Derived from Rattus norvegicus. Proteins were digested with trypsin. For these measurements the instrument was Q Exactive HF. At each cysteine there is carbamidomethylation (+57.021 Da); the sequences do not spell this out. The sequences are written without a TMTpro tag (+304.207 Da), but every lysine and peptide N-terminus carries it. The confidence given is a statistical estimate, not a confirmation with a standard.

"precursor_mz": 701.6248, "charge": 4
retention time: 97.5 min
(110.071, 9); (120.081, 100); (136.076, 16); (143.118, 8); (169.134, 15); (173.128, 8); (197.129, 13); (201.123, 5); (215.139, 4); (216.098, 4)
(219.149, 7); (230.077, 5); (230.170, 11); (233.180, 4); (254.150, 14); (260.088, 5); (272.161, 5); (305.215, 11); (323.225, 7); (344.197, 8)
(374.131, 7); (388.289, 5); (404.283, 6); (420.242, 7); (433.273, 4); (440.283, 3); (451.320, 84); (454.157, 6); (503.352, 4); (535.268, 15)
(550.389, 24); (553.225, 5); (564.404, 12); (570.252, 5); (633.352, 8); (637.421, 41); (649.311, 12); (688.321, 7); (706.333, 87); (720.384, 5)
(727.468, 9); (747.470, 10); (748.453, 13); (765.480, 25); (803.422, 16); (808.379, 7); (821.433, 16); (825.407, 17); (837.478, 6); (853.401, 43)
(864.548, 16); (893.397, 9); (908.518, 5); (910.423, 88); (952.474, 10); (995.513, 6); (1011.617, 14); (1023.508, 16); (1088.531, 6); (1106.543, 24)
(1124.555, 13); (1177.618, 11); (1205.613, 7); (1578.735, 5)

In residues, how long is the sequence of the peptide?
21 residues.

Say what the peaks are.
y(1): 451.320
y(2): 550.389
y(3): 637.421
y(4): 765.480
y(5): 864.548
y(6): 1011.617
b(1): 420.242
b(2): 535.268
b(3): 649.311
b(4): 706.333
b(5): 853.401
b(6): 910.423
b(7): 1023.508
b(8): 1124.555
y(4)-H2O: 747.470
y(4)-NH3: 748.453
b(4)-H2O: 688.321
b(6)-NH3: 893.397
b(8)-H2O: 1106.543
b(9)-H2O: 1205.613
b(13)-H2O: 1578.735
a(5): 825.407
a(7): 995.513
internal PV-CO: 169.134
internal TV-CO: 173.128
internal PV: 197.129
internal TV: 201.123
internal LT: 215.139
internal QS: 216.098
internal DN: 230.077
internal GLT-H2O: 254.150
internal SGD: 260.088
internal GLT: 272.161
internal PVF: 344.197
internal SGDN: 374.131
imm. F: 120.081
whole tag: 305.215

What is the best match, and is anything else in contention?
{"DDNGFGLTVSGDNPVFVQSVK": 0.99}

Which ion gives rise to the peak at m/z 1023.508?
m/z 1023.508 corresponds to b(7), i.e. the first 7 residues (DDNGFGL), charge 1+.